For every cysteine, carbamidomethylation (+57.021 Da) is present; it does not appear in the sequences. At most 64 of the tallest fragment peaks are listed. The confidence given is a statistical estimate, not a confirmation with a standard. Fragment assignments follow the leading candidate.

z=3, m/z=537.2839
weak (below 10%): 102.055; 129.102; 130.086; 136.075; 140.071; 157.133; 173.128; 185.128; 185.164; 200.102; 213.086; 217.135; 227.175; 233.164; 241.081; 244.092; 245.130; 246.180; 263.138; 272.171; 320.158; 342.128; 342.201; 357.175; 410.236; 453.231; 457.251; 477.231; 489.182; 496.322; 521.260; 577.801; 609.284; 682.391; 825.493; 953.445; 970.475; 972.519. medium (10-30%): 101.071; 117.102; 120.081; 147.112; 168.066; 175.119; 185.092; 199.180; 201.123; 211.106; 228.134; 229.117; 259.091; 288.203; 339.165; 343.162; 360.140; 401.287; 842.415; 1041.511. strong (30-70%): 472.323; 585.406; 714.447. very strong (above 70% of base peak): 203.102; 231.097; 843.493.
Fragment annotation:
y1+	147.112
y2+	246.180
y4+	496.322
y6+	682.391
y7+	842.415
y8+	970.475
y9+	1041.511
y9++	521.260
y10++	577.801
b2+	228.134
b3+	343.162
y1-H2O+	129.102
y1-NH3+	130.086
y8-NH3+	953.445
y8-NH3++	477.231
b2-NH3+	211.106
imm Q	101.071
imm E	102.055
Leading candidate: VQDLLAQCGEHLVK (highly likely, 90%)
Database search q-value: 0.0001; Neutral mass: 1608.830 Da; Residues the ladder does not order: V1-Q2, G9-E10, H11-L12
Probable co-eluting peptide: TEEEIALLR, charge 2, m/z 537.30; its peaks: y1+ 175.119, b2+ 231.097, y2+ 288.203, b3+ 360.140, y3+ 401.287, y4+ 472.323, b4+ 489.182, y5+ 585.406, y6+ 714.447, y7+ 843.493

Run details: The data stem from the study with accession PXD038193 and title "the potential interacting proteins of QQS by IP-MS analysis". Material from Arabidopsis thaliana was analysed. Anthers at flower stages 12-15 were collected; proteins were immunoprecipitated via the FLAG or GFP tag and analysed by LC-MS/MS on an LTQ instrument. The sample: material: anthers; time: flower stage 12-15; genotype: QQS overexpression (35S:QQS-GFP); extract: anti-GFP immunoprecipitation. Protein cleavage by trypsin. Data were collected with HCD fragmentation on LTQ.